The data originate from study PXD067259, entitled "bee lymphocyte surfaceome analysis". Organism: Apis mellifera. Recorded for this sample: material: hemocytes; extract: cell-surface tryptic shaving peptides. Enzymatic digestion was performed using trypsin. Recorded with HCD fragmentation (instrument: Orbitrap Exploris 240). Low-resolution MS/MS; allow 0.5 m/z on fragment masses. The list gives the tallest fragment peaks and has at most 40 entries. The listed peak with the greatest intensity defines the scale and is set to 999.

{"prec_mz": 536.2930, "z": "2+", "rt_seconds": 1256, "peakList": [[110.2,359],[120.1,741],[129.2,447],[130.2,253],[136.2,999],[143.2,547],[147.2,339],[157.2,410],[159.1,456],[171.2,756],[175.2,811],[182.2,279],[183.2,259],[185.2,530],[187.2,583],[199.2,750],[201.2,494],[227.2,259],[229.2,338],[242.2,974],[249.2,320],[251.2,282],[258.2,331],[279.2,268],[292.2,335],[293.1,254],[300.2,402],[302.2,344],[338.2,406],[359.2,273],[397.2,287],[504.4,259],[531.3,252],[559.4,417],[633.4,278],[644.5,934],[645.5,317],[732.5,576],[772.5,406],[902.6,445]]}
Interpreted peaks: 175.2: y1 +R | 531.3: y4 +ENL | 644.5: y5 +L | 772.5: y6 +Q | 201.2: b2 +AE | 300.2: b3 +V | 157.2: y1-H2O | 645.5: y5+i
Candidate: AEVQLENLR (confidence 0.60); or DALQLQVER (confidence 0.25)